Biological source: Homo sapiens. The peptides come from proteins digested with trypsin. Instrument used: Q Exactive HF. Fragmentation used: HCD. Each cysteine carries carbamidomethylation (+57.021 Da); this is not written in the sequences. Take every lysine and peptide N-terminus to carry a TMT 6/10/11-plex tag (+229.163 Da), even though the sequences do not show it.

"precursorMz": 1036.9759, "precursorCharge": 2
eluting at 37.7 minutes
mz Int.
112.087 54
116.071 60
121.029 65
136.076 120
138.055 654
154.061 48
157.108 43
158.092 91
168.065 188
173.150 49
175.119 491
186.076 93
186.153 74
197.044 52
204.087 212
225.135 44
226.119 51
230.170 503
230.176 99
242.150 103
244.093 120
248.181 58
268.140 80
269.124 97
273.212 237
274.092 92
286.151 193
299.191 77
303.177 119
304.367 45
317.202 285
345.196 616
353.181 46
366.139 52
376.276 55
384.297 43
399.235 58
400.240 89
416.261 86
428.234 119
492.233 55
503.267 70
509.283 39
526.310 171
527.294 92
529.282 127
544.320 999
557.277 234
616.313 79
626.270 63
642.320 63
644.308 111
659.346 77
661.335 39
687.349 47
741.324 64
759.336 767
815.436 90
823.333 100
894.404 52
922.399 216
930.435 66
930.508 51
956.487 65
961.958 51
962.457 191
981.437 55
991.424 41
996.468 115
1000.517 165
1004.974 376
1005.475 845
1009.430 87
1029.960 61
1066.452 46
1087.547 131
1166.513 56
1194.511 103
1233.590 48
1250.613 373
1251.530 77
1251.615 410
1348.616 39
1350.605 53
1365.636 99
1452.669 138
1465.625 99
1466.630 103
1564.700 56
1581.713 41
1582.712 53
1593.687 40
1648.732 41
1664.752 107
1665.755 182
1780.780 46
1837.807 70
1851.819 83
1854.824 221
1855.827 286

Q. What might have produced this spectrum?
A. DM(ox)ESDYSGQGVDQLQR
Est. probability: 0.99

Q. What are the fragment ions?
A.
ion	m/z
immonium R-NH3	112.087
immonium Y	136.076
y1-H2O	157.108
y1-NH3	158.092
y1	175.119
whole tag	230.170
y2-NH3	286.151
y2	303.177
a1	317.202
b1	345.196
y3-NH3	399.235
y3	416.261
b2-CH4SO	428.234
b2	492.233
y4-H2O	526.310
y4-NH3	527.294
y4	544.320
b3-CH4SO	557.277
y5-NH3	642.320
b4-CH4SO	644.308
y5	659.346
b5-CH4SO	759.336
y7	815.436
b5	823.333
b6-CH4SO	922.399
y9	1000.517
precursor-CH4SO(2+)	1004.974
precursor-CH4SO(2+) 13C	1005.475
b7-CH4SO	1009.430
b8-CH4SO	1066.452
y10	1087.547
b9-CH4SO	1194.511
y11-NH3	1233.590
y11	1250.613
b10-CH4SO	1251.530
y11 13C	1251.615
y12-NH3	1348.616
b11-CH4SO	1350.605
y12	1365.636
y13	1452.669
b12-CH4SO	1465.625
b12-CH4SO 13C	1466.630
y14	1581.713
y14 13C	1582.712
b13-CH4SO	1593.687
y15-CH4SO	1664.752
y15-CH4SO 13C	1665.755

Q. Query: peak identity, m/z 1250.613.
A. m/z 1250.613 corresponds to y11, i.e. the last 11 residues (YSGQGVDQLQR), charge 1+.

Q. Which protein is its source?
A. Thymidylate synthase (TYMS, P04818), residues 148 to 163.

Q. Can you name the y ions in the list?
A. y1, y2, y3, y4, y5, y7, y9, y10, y11, y12, y13 and y14.

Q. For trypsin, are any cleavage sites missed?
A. No site was missed.